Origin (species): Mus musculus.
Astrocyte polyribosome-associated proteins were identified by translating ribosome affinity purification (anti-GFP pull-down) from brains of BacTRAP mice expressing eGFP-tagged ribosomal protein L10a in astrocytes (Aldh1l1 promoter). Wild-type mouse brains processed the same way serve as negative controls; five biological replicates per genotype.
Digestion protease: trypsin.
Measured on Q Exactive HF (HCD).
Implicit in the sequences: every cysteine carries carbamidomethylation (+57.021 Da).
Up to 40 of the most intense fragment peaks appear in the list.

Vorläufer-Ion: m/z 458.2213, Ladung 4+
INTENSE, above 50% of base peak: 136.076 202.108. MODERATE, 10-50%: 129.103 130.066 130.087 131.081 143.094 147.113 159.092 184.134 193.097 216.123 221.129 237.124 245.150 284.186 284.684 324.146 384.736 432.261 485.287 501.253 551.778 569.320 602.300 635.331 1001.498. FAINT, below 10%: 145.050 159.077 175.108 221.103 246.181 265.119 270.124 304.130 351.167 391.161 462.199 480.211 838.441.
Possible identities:
1. ASGYTLTSYWMHWVK [high]
Mods: none; Monoisotopic mass: 1828.8607 Da; Error: -2.5 ppm; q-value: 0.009; From protein: HC protein (HC, A0A0C6E3V3); Precursor neutral mass: 1828.856 Da; Order not fixed by the main ion series: A1-S2, G3-T5, L6-M11
Fragment annotation: 147.113 is y1+ | 246.181 is y2+ | 432.261 is y3+ | 569.320 is y4+ | 159.077 is b2+ | 480.211 is b5+ | 129.103 is y1-H2O+ | 130.087 is y1-NH3+ | 462.199 is b5-H2O+ | 131.081 is a2+ | 136.076 is immonium Y | 159.092 is immonium W